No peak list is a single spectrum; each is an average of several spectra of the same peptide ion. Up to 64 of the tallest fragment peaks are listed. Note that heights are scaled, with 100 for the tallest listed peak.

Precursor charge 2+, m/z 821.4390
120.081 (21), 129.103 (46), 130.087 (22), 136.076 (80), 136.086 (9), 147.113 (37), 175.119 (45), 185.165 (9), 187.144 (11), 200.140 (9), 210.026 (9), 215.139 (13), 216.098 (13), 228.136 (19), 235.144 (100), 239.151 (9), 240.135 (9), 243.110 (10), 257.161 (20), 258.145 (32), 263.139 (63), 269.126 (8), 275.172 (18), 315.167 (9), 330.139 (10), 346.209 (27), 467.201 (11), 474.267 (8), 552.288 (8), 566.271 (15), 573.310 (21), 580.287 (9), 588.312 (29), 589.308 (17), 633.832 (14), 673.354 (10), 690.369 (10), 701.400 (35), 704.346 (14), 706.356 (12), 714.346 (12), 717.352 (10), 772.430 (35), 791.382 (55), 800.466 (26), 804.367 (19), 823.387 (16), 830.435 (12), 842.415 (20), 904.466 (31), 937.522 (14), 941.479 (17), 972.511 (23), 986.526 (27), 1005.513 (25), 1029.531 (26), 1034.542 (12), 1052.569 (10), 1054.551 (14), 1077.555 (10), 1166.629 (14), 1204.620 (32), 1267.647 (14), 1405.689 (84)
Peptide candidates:
  YVLTNNHVINQAQK: 99%
Modifications: none
Formula: C72H116N22O22
Monoisotopic mass: 1640.8635 Da
Backbone bonds with an ion: 10 of 13
Residues the ladder does not order: Y1-V2, T4-N6
Ions assigned:
120.081 21 unassigned
129.103 46 y1-H2O
130.087 22 y1-NH3
136.076 80 immonium Y
136.086 9 unassigned
147.113 37 y1
175.119 45 unassigned
185.165 9 unassigned
187.144 11 internal LT-CO
200.140 9 internal IN-CO
210.026 9 unassigned
215.139 13 internal LT
216.098 13 internal TN
228.136 19 internal IN
235.144 100 a2
239.151 9 unassigned
240.135 9 unassigned
243.110 10 internal NQ
257.161 20 y2-H2O
258.145 32 y2-NH3
263.139 63 b2
269.126 8 unassigned
275.172 18 y2
315.167 9 unassigned
330.139 10 internal TNN
346.209 27 y3
467.201 11 internal TNNH
474.267 8 y4
552.288 8 unassigned
566.271 15 unassigned
573.310 21 b5-H2O
580.287 9 unassigned
588.312 29 y5
589.308 17 y5 13C
633.832 14 y11++
673.354 10 unassigned
690.369 10 y12++
701.400 35 y6
704.346 14 unassigned
706.356 12 unassigned
714.346 12 unassigned
717.352 10 unassigned
772.430 35 unassigned
791.382 55 unassigned
800.466 26 y7
804.367 19 unassigned
823.387 16 unassigned
830.435 12 unassigned
842.415 20 b7
904.466 31 unassigned
937.522 14 y8
941.479 17 b8
972.511 23 unassigned
986.526 27 unassigned
1005.513 25 unassigned
1029.531 26 unassigned
1034.542 12 y9-NH3
1052.569 10 unassigned
1054.551 14 unassigned
1077.555 10 unassigned
1166.629 14 unassigned
1204.620 32 unassigned
1267.647 14 unassigned
1405.689 84 unassigned

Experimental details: Sample organism: Escherichia coli. Dissociation method: HCD.